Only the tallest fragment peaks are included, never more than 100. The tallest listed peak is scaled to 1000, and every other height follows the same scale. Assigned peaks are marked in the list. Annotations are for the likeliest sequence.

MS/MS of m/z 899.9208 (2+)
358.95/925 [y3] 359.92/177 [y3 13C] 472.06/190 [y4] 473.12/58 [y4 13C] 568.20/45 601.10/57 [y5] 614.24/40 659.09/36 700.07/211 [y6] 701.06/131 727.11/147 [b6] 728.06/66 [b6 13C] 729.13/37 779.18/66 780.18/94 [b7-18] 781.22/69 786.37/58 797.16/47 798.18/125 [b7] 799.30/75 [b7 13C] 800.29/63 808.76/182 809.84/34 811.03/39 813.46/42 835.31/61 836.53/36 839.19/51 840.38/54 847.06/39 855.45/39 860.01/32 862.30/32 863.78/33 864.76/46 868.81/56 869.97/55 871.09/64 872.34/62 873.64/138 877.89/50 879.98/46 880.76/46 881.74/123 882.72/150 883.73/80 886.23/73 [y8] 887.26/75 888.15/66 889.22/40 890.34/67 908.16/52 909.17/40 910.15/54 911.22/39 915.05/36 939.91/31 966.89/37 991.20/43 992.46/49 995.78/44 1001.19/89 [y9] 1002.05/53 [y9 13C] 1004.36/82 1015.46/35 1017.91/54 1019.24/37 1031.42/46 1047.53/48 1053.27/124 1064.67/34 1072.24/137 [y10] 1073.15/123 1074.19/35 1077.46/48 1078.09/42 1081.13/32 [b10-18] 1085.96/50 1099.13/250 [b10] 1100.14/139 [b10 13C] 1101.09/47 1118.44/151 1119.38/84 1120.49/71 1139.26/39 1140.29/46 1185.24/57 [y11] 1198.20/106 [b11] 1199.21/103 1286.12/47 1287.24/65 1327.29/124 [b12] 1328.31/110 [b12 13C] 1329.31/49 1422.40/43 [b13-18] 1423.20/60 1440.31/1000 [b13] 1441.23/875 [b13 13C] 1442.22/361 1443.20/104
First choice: DLQQEIADGEVEIPEN
ID confidence: secure, 99%
Modifications: none | Calculated mass: 1797.8269 Da | Share of listed intensity explained: 52% | Backbone bonds with an ion: 8 of 15

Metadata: Enzyme: trypsin. Fragmentation was carried out by CID. Fragment m/z values are accurate only to about 0.5.